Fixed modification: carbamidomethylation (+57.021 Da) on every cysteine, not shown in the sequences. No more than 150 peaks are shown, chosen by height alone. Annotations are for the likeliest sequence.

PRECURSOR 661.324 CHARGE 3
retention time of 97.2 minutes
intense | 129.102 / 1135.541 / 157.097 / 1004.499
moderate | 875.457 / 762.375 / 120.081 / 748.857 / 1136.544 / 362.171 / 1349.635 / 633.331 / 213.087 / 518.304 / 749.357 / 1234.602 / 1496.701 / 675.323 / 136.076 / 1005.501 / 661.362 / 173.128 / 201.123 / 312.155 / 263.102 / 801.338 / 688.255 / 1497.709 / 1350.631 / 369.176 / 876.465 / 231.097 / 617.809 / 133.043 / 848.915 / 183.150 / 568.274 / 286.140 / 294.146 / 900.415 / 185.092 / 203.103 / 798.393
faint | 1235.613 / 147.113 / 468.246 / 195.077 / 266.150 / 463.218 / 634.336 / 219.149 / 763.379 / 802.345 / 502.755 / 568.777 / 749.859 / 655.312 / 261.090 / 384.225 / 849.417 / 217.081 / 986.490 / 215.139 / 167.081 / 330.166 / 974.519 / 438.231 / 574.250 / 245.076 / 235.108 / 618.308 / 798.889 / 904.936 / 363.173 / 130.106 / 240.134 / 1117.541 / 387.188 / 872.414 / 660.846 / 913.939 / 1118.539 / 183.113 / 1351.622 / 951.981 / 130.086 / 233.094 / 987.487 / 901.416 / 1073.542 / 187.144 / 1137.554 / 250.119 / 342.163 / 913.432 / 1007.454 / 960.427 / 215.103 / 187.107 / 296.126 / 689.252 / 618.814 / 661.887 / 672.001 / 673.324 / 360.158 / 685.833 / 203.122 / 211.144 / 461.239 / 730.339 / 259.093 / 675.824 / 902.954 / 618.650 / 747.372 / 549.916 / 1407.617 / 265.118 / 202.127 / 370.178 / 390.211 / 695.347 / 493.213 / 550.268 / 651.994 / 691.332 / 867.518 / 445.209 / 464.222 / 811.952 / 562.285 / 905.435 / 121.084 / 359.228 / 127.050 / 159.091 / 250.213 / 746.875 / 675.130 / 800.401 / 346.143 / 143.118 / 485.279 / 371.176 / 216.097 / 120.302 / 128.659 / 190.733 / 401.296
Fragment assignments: 129.102 [a(2)] | 1135.541 [y(10)] | 157.097 [b(2)] | 1004.499 [y(9)] | 875.457 [y(8)] | 762.375 [y(7)] | 120.081 [immonium F] | 748.857 [y(13)++] | 1136.544 [y(10) iso1] | 362.171 [internal VFD] | 1349.635 [b(12)] | 213.087 [internal ET-H2O] | 518.304 [y(5)] | 749.357 [y(13)++ iso1] | 1234.602 [y(11)] | 1496.701 [y(13)] | 675.323 [y(12)++] | 1005.501 [y(9) iso1] | 173.128 [internal TV-CO] | 201.123 [internal TV] | 312.155 [internal VET-H2O] | 263.102 [internal FD] | 1497.709 [y(13) iso1] | 1350.631 [b(12) iso1] | 369.176 [b(4)-H2O] | 876.465 [y(8) iso1] | 231.097 [internal ET] | 617.809 [y(11)++] | 848.915 [y(15)++] | 568.274 [y(10)++] | 286.140 [b(3)] | 203.103 [internal ET-CO] | 798.393 [y(14)++] | 1235.613 [y(11) iso1] | 147.113 [y(1)] | 468.246 [b(5)-H2O] | 463.218 [internal TVFD] | 763.379 [y(7) iso1] | 502.755 [y(9)++] | 568.777 [y(10)++ iso1] | 749.859 [y(13)++ iso2] | 261.090 [internal ME] | 849.417 [y(15)++ iso1] | 217.081 [internal ED-CO] | 986.490 [y(9)-H2O] | 330.166 [internal VET] | 438.231 [y(8)++] | 245.076 [internal ED] | 235.108 [internal FD-CO] | 618.308 [y(11)++ iso1] | 798.889 [y(14)++ iso1] | 363.173 [internal VFD iso1] | 130.106 [a(2) iso1] | 1117.541 [y(10)-H2O] | 387.188 [b(4)] | 913.939 [y(16)++ iso1] | 1118.539 [y(10)-H2O iso1] | 183.113 [internal TV-H2O] | 130.086 [y(1)-NH3] | 233.094 [internal ME-CO] | 987.487 [y(9)-H2O iso1] | 1137.554 [y(10) iso2] | 913.432 [y(16)++] | 215.103 [internal DV] | 187.107 [y(2)-NH3] | 618.814 [y(11)++ iso2] | 360.158 [internal VME] | 461.239 [internal VFDV] | 730.339 [b(7)-H2O] | 675.824 [y(12)++ iso1] | 202.127 [internal TV iso1] | 370.178 [b(4)-H2O iso1] | 493.213 [internal FDVM] | 464.222 [internal TVFD iso1] | 121.084 [immonium F iso1] | 346.143 [internal DVM]
First choice: GVETVFDVMELEDSARGK
Estimated confidence: firm
Matched intensity: 75%
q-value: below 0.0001
Protein's organism: Trichoplusia ni
Neutral mass: 1980.950 Da

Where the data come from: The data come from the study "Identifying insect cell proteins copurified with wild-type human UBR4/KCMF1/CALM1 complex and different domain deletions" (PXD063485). The sample material stems from Trichoplusia ni. Sample details: strain: High Five cells; material: purified recombinant human UBR4/KCMF1/CALM1 complex with copurified insect proteins; extract: HisTrap affinity and size-exclusion purification. For digestion, trypsin was used. Which instrument and fragmentation? Orbitrap Exploris 480 and HCD.